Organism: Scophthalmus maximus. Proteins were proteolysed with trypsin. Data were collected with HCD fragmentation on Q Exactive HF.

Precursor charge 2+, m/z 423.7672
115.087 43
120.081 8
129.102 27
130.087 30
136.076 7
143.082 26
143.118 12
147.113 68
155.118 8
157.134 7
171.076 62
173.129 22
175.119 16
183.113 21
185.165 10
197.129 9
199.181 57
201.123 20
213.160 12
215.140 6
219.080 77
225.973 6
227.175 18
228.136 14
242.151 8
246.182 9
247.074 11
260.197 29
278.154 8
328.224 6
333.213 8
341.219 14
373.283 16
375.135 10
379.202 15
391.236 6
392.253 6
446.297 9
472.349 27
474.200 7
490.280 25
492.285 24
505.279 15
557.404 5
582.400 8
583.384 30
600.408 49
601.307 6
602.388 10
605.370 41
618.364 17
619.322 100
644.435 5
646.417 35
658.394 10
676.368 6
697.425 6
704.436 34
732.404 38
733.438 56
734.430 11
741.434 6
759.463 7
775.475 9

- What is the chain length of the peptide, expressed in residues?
  It has 8 residues.

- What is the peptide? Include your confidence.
  LSSLLSVK - 98%

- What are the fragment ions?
  y1 at 147.113; y2 at 246.182; y3 at 333.213; y4 at 446.297; y6 at 646.417; y7 at 733.438; b2 at 201.123; y1-H2O at 129.102; y1-NH3 at 130.087; y4-NH3++ at 215.140; b2-H2O at 183.113; a2 at 173.129
Another precursor seems to contribute: DMQVLIK (2+), giving b2 at 247.074; y2 at 260.197; y3 at 373.283; b3 at 375.135; y4 at 472.349; b4 at 474.200; y5 at 600.408